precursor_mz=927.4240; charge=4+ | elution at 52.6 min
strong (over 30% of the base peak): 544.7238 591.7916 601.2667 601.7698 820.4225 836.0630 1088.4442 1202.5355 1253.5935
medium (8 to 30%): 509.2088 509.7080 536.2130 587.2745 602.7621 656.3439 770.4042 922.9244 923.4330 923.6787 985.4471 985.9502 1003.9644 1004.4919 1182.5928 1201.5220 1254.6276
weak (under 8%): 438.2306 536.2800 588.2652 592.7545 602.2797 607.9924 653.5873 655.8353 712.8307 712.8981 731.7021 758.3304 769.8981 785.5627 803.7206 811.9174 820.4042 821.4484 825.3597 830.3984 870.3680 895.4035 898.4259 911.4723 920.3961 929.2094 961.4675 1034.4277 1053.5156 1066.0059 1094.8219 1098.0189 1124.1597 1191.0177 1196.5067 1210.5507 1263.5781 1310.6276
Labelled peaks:
* 830.3984 = y(8)
* 1182.5928 = y(12)
* 591.7916 = y(12)^2
* 655.8353 = y(13)^2 +K
* 769.8981 = y(15)^2 +DL
* 820.4225 = y(16)^2 +T
* 1003.9644 = y(19)^2 +SS[Phospho]L
* 1053.5156 = y(20)^2 +V
* 731.7021 = y(21)^3 +S
* 803.7206 = y(23)^3 +SE
* 1253.5935 = y(24)^2 +P
* 836.0630 = y(24)^3
* 870.3680 = b(7)
* 509.2088 = b(8)^2 +M[Oxidation]
* 1088.4442 = b(9) +A
* 544.7238 = b(9)^2
* 1201.5220 = b(10) +L
* 601.2667 = b(10)^2
* 1034.4277 = b(18)^2
* 811.9174 = y(16)-NH3^2
* 911.4723 = y(18)-H3PO4^2
* 536.2130 = b(9)-NH3^2
* 592.7545 = b(10)-NH3^2
* 985.4471 = b(18)-H3PO4^2
* 922.9244 = precursor-H2O^4
* 509.7080 = b(8)^2 isotope
* 601.7698 = b(10)^2 isotope
* 770.4042 = y(15)^2 isotope
* 985.9502 = b(18)-H3PO4^2 isotope
* 1202.5355 = b(10) isotope
Rank 1: HNLFEDNM[Oxidation]ALPSESVSS[Phospho]LTDLKPPTGSNQASPAR - 0.55; alternatively HNLFEDNM[Oxidation]ALPSESVS[Phospho]SLTDLKPPTGSNQASPAR - 0.25; alternatively HNLFEDNM[Oxidation]ALPSES[Phospho]VSSLTDLKPPTGSNQASPAR - 0.10; alternatively anything else - 0.10
From protein: Protein Niban 1 (NIBAN1, Q9BZQ8)
Species: Homo sapiens

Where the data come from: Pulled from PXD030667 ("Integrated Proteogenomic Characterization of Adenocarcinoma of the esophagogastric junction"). Organism: Homo sapiens. Digestion enzyme: trypsin. Mass spectrometer used: autoflex.